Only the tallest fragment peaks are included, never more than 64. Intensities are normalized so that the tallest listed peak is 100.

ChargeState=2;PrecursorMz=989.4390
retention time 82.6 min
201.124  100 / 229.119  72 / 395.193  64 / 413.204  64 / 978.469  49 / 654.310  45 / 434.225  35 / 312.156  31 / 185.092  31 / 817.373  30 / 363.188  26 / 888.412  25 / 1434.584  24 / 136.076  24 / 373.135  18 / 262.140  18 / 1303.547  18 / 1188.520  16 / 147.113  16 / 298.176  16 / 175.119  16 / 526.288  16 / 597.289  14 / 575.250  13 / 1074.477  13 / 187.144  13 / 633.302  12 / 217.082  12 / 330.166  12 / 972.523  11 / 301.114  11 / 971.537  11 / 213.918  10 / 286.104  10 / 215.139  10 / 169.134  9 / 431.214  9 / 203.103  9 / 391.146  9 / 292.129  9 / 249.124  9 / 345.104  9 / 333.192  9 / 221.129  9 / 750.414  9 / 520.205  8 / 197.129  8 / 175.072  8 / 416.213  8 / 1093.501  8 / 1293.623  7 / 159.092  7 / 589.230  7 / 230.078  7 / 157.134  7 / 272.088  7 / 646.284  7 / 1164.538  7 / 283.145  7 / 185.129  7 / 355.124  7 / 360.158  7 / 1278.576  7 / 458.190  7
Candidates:
* DITTIMDNGEAYGYATDK (0.99)
Molecular formula: C84H128N20O33S
Theoretical neutral mass: 1976.8673 Da
Mass error: -2.0 ppm
Intensity explained: 65%
Backbone bonds with an ion: 15 of 17
Observed mass: 1976.863 Da
Peak annotations:
- y1, 147.113
- y2, 262.140
- y3, 363.188
- y4, 434.225
- y5, 597.289
- y6, 654.310
- y7, 817.373
- y8, 888.412
- y10, 1074.477
- y11, 1188.520
- y12, 1303.547
- y13, 1434.584
- b2, 229.119
- b3, 330.166
- b4, 431.214
- y4-H2O, 416.213
- b3-H2O, 312.156
- b4-H2O, 413.204
- b5-H2O, 526.288
- a2, 201.124
- internal-TT-H2O, 185.092
- internal-IT-CO, 187.144
- internal-IT-H2O, 197.129
- internal-TT, 203.103
- internal-IT, 215.139
- internal-TD, 217.082
- internal-DN, 230.078
- internal-AYG, 292.129
- internal-NGE, 301.114
- internal-IMD, 360.158
- immonium Y, 136.076

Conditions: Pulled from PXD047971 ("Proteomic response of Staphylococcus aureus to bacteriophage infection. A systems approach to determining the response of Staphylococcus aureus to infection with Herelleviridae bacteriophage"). Species: Staphylococcus aureus. Cells were lysed with lysostaphin and deoxycholate, reduced with TCEP, alkylated with chloroacetamide, precipitated with chloroform-methanol, digested with trypsin and desalted on C18. Analysis was by nanoLC reversed-phase C18 on a Q Exactive HF-X with nano-ESI. The protein sample was treated with trypsin for digestion.